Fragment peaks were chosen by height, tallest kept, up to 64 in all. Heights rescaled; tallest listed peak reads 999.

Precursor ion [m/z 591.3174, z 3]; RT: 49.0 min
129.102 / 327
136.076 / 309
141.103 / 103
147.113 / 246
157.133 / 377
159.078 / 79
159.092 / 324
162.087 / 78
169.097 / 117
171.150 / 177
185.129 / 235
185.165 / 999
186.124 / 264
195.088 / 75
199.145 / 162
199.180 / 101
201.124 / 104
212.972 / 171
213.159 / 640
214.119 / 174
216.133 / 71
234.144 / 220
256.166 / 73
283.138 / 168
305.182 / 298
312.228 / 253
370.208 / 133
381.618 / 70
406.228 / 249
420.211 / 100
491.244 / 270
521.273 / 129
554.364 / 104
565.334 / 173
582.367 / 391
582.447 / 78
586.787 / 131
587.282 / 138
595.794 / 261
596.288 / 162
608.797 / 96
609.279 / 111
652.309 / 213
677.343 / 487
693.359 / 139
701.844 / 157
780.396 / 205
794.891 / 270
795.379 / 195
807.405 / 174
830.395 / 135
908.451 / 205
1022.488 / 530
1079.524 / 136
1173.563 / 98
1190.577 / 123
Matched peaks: 147.113 = y(1) | 234.144 = y(2) | 305.182 = y(3) | 406.228 = y(4) | 693.359 = y(6) | 807.405 = y(7) | 908.451 = y(8) | 1022.488 = y(9) | 1190.577 = y(11) | 595.794 = y(11) 2+ | 780.396 = y(15) 2+ | 213.159 = b(2) | 312.228 = b(3) | 582.367 = b(6) | 129.102 = y(1)-H2O | 216.133 = y(2)-H2O | 1173.563 = y(11)-NH3 | 586.787 = y(11)-H2O 2+ | 587.282 = y(11)-NH3 2+ | 565.334 = b(6)-NH3 | 185.165 = a(2) | 554.364 = a(6) | 141.103 = internal PA-CO | 169.097 = internal PA | 171.150 = internal VV-CO | 199.145 = internal VV | 256.166 = internal VVG | 283.138 = internal NPA | 370.208 = internal VVGN
What it could be:
1. VIVVGNPANTNC[+71.0371]LTASK (confidence 0.99)
PTMs: propionamide on C12
Formula: C75H130N22O25S
Matched intensity: 59%
Species: Bos taurus
Order not shown by the fragments: V1-I2, V4-N6, P7-A8, C12-L13
Likely co-fragmented peptide: LAWVSHDSTVSVADASK, charge 3, m/z 591.63; its peaks: 185.129 = b(2) | 420.211 = y(4) | 491.244 = y(5) | 677.343 = y(7) | 1079.524 = y(11)

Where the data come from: Sample species: Bos taurus. Kidney cortex and medulla powder was lysed, separated by SDS-PAGE, and each lane cut into 10 slices for in-gel trypsin digestion. Peptides were run on EASY-nLC 1200 C18 nanoLC with a Q Exactive HF Orbitrap; slice data merged per animal. The protease here was trypsin. The instrument in this experiment was Q Exactive HF.